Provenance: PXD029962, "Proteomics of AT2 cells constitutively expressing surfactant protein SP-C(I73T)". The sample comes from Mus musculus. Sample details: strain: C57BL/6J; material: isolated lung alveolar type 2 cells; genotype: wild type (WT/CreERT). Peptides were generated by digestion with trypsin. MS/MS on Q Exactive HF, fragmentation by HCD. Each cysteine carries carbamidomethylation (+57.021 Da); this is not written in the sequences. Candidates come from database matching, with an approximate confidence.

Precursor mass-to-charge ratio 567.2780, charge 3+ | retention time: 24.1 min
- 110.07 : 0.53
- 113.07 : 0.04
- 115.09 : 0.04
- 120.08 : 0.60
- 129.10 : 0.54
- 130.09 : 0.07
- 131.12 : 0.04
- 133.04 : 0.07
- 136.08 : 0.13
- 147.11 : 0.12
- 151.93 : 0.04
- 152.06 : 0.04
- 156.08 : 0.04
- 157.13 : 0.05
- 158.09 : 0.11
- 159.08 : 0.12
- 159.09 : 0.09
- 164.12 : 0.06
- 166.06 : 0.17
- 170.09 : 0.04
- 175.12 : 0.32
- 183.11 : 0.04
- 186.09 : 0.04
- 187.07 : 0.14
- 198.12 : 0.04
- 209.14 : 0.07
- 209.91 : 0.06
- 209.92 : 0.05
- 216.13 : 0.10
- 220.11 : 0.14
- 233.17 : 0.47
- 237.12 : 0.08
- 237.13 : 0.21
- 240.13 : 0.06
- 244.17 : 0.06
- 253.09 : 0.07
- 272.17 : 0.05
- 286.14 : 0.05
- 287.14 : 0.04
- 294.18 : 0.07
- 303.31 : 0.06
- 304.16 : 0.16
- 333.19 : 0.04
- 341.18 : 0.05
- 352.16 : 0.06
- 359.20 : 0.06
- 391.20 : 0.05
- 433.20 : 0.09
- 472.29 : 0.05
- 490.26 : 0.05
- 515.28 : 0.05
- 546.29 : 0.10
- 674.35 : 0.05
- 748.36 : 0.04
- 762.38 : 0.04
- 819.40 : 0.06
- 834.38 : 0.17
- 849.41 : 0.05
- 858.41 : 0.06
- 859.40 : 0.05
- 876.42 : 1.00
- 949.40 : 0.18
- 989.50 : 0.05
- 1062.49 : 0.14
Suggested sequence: VHDASKLDCQLEER - 0.99
Mods: only the fixed ones
Molecular formula: C69H114N22O26S
Calculated monoisotopic mass: 1698.7995 Da
Precursor error: +7.4 ppm
Protein: T-complex protein 11 (Tcp11, Q01755)
Protein's organism: Mus musculus
Neutral mass: 1698.812 Da
Order taken from the database: V1-H2, A4-K6
Peak identities:
y(1) 175.12
y(2) 304.16
y(3) 433.20
y(4) 546.29
y(5) 674.35
y(6) 834.38
y(7) 949.40
y(8) 1062.49
b(2) 237.13
b(3) 352.16
y(1)-NH3 158.09
y(2)-NH3 287.14
b(8)-NH3 849.41
a(2) 209.14
imm(H) 110.07
imm(C(cam)) 133.04